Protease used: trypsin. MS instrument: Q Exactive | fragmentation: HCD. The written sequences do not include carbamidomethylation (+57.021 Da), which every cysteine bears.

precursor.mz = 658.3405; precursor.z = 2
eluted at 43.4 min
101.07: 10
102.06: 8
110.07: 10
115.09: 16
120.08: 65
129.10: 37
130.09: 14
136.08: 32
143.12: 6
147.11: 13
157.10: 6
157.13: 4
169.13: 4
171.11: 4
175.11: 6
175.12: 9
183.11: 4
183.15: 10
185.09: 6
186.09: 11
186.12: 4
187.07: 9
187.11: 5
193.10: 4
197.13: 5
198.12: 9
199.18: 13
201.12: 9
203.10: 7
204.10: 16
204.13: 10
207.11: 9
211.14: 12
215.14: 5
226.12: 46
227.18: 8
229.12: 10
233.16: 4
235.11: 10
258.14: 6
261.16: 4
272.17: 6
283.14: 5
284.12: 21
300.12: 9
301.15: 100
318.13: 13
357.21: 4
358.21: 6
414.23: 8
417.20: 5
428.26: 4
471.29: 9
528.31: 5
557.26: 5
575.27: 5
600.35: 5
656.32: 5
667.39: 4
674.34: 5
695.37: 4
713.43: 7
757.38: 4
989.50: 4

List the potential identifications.
TTDVTGVVELPQG (confidence 99%)

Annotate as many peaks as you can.
301.15 (y3), 284.12 (y3-NH3), 204.10 (y2), 318.13 (b3), 186.09 (y2-H2O), 101.07 (imm(Q)), 187.07 (y2-NH3), 300.12 (b3-H2O), 102.06 (imm(E)), 414.23 (y4), 203.10 (b2), 258.14 (int. VTG), 185.09 (b2-H2O), 175.11 (a2), 575.27 (b6), 557.26 (b6-H2O), 674.34 (b7), 283.14 (y3-H2O), 656.32 (b7-H2O), 417.20 (b4), 357.21 (int. VTGV)

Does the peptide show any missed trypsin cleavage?
No missed cleavages.

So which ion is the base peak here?
The peak at m/z 301.15 is y3: the last 3 residues (PQG), charge 1+.